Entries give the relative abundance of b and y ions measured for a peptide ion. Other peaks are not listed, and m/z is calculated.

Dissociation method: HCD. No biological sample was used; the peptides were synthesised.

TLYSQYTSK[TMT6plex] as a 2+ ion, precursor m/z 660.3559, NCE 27
[564.355,1000] = y3+;
[727.419,960] = y4+;
[942.509,570] = y6+;
[215.139,450] = b2+;
[463.308,450] = y2+;
[553.290,310] = y7++;
[376.276,290] = y1+;
[378.202,260] = b3+;
[855.477,240] = y5+;
[1105.573,200] = y7+;
[428.242,110] = y5++;
[465.234,110] = b4+;
[593.293,110] = b5+;
[756.356,100] = b6+

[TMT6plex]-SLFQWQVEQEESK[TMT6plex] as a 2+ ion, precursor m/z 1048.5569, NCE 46
[317.202,1000] = b1+;
[430.286,640] = b2+;
[577.355,360] = b3+;
[705.413,270] = b4+;
[463.308,160] = y2+;
[376.276,150] = y1+;
[592.350,60] = y3+;
[891.493,40] = b5+;
[1019.551,40] = b6+;
[721.393,30] = y4+;
[849.452,20] = y5+;
[978.494,10] = y6+

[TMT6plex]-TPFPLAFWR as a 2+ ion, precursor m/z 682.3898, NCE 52
[175.119,1000] = y1+;
[331.218,890] = b1+;
[575.339,840] = b3+;
[361.198,210] = y2+;
[789.441,110] = y6+;
[579.304,90] = y4+;
[508.267,80] = y3+;
[785.476,80] = b5+;
[428.271,60] = b2+;
[692.388,50] = y5+;
[1033.562,40] = y8+;
[672.392,30] = b4+;
[936.509,20] = y7+;
[856.513,10] = b6+

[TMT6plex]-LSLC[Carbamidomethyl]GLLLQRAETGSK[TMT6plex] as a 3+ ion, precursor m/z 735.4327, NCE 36
[931.522,1000] = y15++;
[343.254,667] = b1+;
[621.377,608] = y4+;
[873.507,569] = b6+;
[821.457,529] = y6+;
[986.591,431] = b7+;
[520.329,373] = y3+;
[760.422,373] = b5+;
[430.286,353] = b2+;
[831.464,353] = y13++;
[792.461,314] = b12++;
[692.421,294] = b10++;
[750.419,274] = y5+;
[751.449,274] = y12++;
[376.276,255] = y1+;
[888.006,235] = y14++;
[543.370,196] = b3+;
[1099.675,177] = b8+;
[703.401,157] = b4+;
[463.308,137] = y2+;
[489.283,98] = y7++;
[553.312,98] = y8++;
[609.854,98] = y9++;
[666.396,98] = y10++;
[915.011,78] = b15++;
[1227.733,59] = b9+;
[722.938,39] = y11++;
[727.939,39] = b11++;
[842.984,39] = b13++;
[871.495,39] = b14++;
[977.558,20] = y7+;
[1218.700,20] = y9+;
[1331.784,20] = y10+;
[1501.890,20] = y12+

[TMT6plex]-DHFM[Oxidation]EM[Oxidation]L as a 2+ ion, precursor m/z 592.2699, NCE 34
[453.205,1000] = b5++;
[388.684,790] = b4++;
[482.256,670] = b2+;
[629.324,310] = b3+;
[526.723,250] = b6++;
[345.197,190] = b1+;
[279.137,160] = y2+;
[776.360,80] = b4+;
[905.402,50] = b5+;
[132.102,30] = y1+;
[408.180,30] = y3+;
[555.215,10] = y4+

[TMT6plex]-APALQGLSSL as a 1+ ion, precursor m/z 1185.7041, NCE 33
[301.207,1000] = b1+;
[582.381,770] = b4+;
[710.440,720] = b5+;
[469.297,590] = b3+;
[767.461,540] = b6+;
[880.545,500] = b7+;
[885.504,410] = y9+;
[967.577,290] = b8+;
[1054.609,150] = b9+;
[398.260,120] = b2+;
[604.330,70] = y6+;
[717.414,40] = y7+;
[219.134,20] = y2+;
[476.271,20] = y5+;
[306.166,10] = y3+

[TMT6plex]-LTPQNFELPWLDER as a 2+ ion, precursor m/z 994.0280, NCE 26
[304.162,1000] = y2+;
[444.302,810] = b2+;
[1543.754,370] = y12+;
[343.254,360] = b1+;
[1172.651,350] = b8+;
[815.405,270] = y6+;
[1059.567,240] = b7+;
[1683.894,240] = b12+;
[928.489,180] = y7+;
[175.119,170] = y1+;
[1644.802,110] = y13+;
[822.904,80] = y13++;
[419.188,70] = y3+;
[772.381,60] = y12++;
[783.456,60] = b5+;
[930.525,60] = b6+;
[669.413,50] = b4+;
[1057.531,50] = y8+;
[532.273,40] = y4+;
[1204.600,40] = y9+;
[1318.643,40] = y10+;
[1568.867,40] = b11+;
[1812.937,30] = b13+;
[718.352,20] = y5+

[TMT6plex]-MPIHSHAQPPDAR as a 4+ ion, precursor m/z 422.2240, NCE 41
[246.156,1000] = y2+;
[361.211,530] = b1+;
[571.348,380] = b3+;
[458.236,270] = y4+;
[175.119,210] = y1+;
[555.289,180] = y5+;
[708.406,180] = b4+;
[795.438,140] = b5+;
[398.223,110] = b5++;
[354.707,100] = b4++;
[466.752,80] = b6++;
[278.148,40] = y5++;
[502.271,40] = b7++;
[229.622,30] = y4++;
[181.095,20] = y3++;
[311.504,20] = b6+++;
[754.384,20] = y7+

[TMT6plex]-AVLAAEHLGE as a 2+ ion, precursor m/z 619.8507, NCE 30
[461.271,1000] = b7++;
[784.477,300] = b6+;
[517.813,280] = b8++;
[546.324,150] = b9++;
[455.225,70] = y4+;
[655.434,70] = b5+;
[584.397,40] = b4+;
[318.166,30] = y3+;
[513.360,30] = b3+;
[205.082,20] = y2+;
[400.276,20] = b2+;
[921.536,20] = b7+;
[148.060,10] = y1+;
[301.207,10] = b1+

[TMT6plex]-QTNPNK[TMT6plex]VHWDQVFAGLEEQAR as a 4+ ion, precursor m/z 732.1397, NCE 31
[602.993,1000] = b11+++;
[636.016,769] = b12+++;
[1020.511,711] = y9+;
[802.405,558] = y7+;
[873.442,500] = y8+;
[560.307,442] = b10+++;
[689.404,346] = b8++;
[620.874,308] = b7++;
[685.039,269] = b13+++;
[708.718,192] = b14+++;
[632.300,173] = y5+;
[459.938,154] = b8+++;
[571.340,154] = b6++;
[953.520,135] = b12++;
[503.257,115] = y4+;
[839.957,115] = b10++;
[903.986,115] = b11++;
[1119.579,115] = y10+;
[727.725,96] = b15+++;
[745.384,96] = y6+;
[120.081,77] = imm F;
[175.119,77] = y1+;
[521.965,77] = b9+++;
[573.319,77] = b3+;
[1247.638,77] = y11+;
[1362.665,77] = y12+;
[374.215,38] = y3+;
[510.759,38] = y9++;
[782.443,38] = b9++;
[808.434,38] = b17+++;
[1027.055,38] = b13++;
[1062.573,38] = b14++;
[246.156,19] = y2+;
[670.372,19] = b4+;
[765.420,19] = b16+++;
[843.405,19] = y14++;
[1091.084,19] = b15++;
[1548.744,19] = y13+